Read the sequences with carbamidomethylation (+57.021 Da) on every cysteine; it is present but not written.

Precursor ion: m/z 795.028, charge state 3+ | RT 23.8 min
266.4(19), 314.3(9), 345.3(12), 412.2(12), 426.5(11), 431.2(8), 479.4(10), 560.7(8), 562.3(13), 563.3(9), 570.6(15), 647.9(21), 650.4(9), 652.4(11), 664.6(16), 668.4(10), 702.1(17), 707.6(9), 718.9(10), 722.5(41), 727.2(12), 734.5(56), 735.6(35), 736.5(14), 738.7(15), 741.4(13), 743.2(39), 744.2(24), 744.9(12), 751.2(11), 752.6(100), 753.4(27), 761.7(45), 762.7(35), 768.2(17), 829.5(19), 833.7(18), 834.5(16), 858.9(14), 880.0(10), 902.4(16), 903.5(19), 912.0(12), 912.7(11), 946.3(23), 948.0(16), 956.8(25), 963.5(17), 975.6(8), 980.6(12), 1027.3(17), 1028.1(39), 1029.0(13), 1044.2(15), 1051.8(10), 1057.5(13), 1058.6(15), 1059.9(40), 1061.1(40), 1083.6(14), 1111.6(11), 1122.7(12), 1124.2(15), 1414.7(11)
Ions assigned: nothing assigned
Peptide matches: not identified
Observed mass: 2382.062 Da

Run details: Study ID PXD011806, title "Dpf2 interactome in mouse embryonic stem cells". Species sampled: Mus musculus. The sample: strain: E14; material: embryonic stem cells; extract: formaldehyde cross-linked FLAG affinity purification eluate, all gel bands. The peptides result from digestion with trypsin. Measured on LTQ Orbitrap Velos (CID). Fragment masses are of low resolution, good to about 0.5 m/z.